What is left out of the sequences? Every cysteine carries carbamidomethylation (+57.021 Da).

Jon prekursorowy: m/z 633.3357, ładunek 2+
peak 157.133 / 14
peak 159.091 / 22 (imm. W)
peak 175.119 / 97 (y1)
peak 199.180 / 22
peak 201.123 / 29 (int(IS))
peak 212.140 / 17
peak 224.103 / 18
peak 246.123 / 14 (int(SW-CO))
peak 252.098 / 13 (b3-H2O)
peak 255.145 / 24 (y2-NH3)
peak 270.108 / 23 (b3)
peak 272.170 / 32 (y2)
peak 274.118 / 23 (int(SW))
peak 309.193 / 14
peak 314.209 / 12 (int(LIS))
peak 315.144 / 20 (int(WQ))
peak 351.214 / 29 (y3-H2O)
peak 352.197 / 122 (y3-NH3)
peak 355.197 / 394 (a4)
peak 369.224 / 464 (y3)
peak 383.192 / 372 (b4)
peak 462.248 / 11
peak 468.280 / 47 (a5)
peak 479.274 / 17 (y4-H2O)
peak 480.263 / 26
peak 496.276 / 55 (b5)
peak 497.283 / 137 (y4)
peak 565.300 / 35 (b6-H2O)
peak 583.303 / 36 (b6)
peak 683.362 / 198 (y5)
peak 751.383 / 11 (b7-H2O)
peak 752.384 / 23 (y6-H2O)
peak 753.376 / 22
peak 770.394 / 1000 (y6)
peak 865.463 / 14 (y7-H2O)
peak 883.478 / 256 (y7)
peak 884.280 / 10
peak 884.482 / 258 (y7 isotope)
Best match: (-17.03)-QSALISWQPPR
Est. probability: 0.99
Formula: C58H88N16O16
Mass error: +0.3 ppm
Neutral mass: 1264.657 Da

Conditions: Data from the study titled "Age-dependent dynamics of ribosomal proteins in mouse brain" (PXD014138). The material is from Mus musculus. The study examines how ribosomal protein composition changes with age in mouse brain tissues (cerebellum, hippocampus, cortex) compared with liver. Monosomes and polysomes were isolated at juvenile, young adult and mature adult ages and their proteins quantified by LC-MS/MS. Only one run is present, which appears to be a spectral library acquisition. Peptides were generated by digestion with trypsin. Instrument = Orbitrap Fusion.